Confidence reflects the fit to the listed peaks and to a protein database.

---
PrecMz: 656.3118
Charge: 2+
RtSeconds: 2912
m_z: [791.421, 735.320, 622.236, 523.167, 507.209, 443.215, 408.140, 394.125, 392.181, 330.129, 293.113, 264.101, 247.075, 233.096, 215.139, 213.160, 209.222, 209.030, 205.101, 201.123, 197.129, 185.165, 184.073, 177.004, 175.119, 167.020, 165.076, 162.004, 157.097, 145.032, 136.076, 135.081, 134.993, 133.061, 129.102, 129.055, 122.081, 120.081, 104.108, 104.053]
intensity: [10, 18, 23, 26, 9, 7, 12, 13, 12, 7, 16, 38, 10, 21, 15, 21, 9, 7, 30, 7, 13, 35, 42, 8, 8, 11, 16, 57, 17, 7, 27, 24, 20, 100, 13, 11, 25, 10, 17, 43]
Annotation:
| m/z | ion |
|---|---|
| 133.061 | y1 |
| 264.101 | y2 |
| 213.160 | b2 |
| 443.215 | b4 |
| 735.320 | b6 |
| 247.075 | y2-NH3 |
| 185.165 | a2 |
| 330.129 | int VDD |
| 392.181 | int YEV |
| 394.125 | int DDY |
| 408.140 | int DYE |
| 507.209 | int DYEV |
| 523.167 | int DDYE |
| 104.053 | M immonium |
| 136.076 | Y immonium |
Putative peptide: IVDDYEVLTMN (0.99)
Modified residues: none
Formula: C57H90N12O21S
Calculated monoisotopic mass: 1310.6064 Da
Explained intensity: 46%
Cleavages seen: 5 of 10
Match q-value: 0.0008
Order not fixed by the main ion series: I1-V2, Y5-E6, V7-T9

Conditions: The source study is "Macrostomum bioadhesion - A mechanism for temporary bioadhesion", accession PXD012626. Biological source: Macrostomum lignano. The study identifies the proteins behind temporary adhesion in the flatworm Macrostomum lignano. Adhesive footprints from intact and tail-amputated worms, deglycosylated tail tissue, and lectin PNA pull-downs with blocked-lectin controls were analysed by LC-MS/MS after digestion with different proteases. Experimental condition: strain: DV1. Digestion was done with trypsin. The instrument in this experiment was Q Exactive; ions were fragmented by HCD.